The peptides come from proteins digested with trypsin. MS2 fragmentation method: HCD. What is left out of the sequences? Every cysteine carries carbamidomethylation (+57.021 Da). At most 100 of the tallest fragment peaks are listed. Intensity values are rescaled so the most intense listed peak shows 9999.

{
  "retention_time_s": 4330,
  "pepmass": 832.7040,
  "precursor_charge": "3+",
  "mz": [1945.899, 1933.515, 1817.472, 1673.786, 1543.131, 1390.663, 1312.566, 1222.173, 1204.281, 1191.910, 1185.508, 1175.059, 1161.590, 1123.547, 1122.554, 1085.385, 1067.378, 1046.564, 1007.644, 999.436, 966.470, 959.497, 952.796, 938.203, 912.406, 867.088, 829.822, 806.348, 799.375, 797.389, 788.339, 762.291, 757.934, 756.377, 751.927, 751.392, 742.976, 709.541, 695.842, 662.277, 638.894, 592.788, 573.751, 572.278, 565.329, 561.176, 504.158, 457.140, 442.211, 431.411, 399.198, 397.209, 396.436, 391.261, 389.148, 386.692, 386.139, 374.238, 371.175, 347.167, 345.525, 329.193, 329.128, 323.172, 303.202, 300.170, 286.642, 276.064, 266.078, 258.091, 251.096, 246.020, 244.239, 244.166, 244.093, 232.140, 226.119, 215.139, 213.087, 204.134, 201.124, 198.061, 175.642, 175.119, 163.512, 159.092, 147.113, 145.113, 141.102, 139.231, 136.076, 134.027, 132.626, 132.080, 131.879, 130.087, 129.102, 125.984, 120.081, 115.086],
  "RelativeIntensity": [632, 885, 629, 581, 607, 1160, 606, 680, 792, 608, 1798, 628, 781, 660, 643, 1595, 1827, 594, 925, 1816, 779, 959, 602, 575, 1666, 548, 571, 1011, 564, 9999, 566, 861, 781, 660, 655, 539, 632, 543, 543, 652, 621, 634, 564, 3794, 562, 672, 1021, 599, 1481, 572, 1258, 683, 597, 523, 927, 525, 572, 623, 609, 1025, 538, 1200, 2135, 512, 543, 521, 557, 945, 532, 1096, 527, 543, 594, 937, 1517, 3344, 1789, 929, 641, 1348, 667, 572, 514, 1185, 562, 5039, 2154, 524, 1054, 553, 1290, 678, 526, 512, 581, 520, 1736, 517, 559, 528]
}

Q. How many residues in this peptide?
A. Peptide length = 22 residues.

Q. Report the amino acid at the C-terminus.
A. R (arginine).

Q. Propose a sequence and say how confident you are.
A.
  QPPDSGPMCDLLWSDPQPQN(+0.98)GR, 98%

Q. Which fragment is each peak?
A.
y1 175.12
y2 232.14
y3 347.17
y5 572.28
y5^2+ 286.64
y7 797.39
y7^2+ 399.20
y8 912.41
y9 999.44
b2 226.12
b3 323.17
b7-NH3 662.28
internal CDL 389.15
internal PMCD 504.16
W immonium 159.09
Looks chimeric with: APCIVYIDEIDAVGK, 2+, precursor 831.93. Ions: y1 147.11, y2 204.13, y3 303.20, b3 329.13, y4 374.24, b4 442.21, y9 959.50